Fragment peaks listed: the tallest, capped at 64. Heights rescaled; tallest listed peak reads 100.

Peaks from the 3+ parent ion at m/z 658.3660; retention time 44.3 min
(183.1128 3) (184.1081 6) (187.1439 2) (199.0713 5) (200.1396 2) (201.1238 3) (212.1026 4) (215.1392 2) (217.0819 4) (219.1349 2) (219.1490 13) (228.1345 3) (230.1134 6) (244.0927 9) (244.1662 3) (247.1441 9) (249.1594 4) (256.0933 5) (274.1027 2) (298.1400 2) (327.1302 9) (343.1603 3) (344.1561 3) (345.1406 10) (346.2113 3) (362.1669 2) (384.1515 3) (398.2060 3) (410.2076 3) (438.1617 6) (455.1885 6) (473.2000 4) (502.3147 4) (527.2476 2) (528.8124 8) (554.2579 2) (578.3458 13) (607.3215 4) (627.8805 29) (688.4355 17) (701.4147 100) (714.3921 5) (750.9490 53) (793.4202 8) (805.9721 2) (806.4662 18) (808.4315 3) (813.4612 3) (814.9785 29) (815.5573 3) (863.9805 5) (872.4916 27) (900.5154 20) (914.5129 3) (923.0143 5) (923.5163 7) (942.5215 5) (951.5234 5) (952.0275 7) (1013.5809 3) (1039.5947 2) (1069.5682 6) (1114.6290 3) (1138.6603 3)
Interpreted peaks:
688.4355: y6
900.5154: y8
528.8124: y9++
578.3458: y10++
627.8805: y11++
701.4147: y12++
750.9490: y13++
814.9785: y14++
872.4916: y15++
923.0143: y16++
951.5234: y17++
230.1134: b3
345.1406: b4
473.2000: b5
1039.5947: y9-NH3
1138.6603: y10-NH3
805.9721: y14-H2O++
806.4662: y14-NH3++
863.9805: y15-NH3++
942.5215: y17-H2O++
212.1026: b3-H2O
327.1302: b4-H2O
455.1885: b5-H2O
554.2579: b6-H2O
183.1128: int. SI-H2O
187.1439: int. TL-CO
199.0713: int. TD-H2O
200.1396: int. QV-CO
201.1238: int. SI
215.1392: int. TL
217.0819: int. TD
219.1490: int. VF-CO
228.1345: int. QV
244.0927: int. DQ
247.1441: int. VF
256.0933: int. GTD-H2O
274.1027: int. GTD
343.1603: int. DQV
346.2113: int. VFV
502.3147: int. FVVR
923.5163: y16++ 13C
952.0275: y17++ 13C
Peptide call: AGTDQVFVVRPDSIVTLR, 0.99
PTMs: none; Calculated mass: 1972.0742 Da; Share of listed intensity explained: 85%; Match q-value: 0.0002; Protein: Multidrug resistance protein MdtA-like C-terminal permuted SH3 domain-containing protein (CT2048, Q8KAV3); Residues: 101-118; Neutral mass: 1972.076 Da

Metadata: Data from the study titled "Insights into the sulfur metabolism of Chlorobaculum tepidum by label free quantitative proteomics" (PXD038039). The sample under study is from Chlorobaculum tepidum TLS. The proteins had been digested by trypsin. Precursor fragmentation: HCD.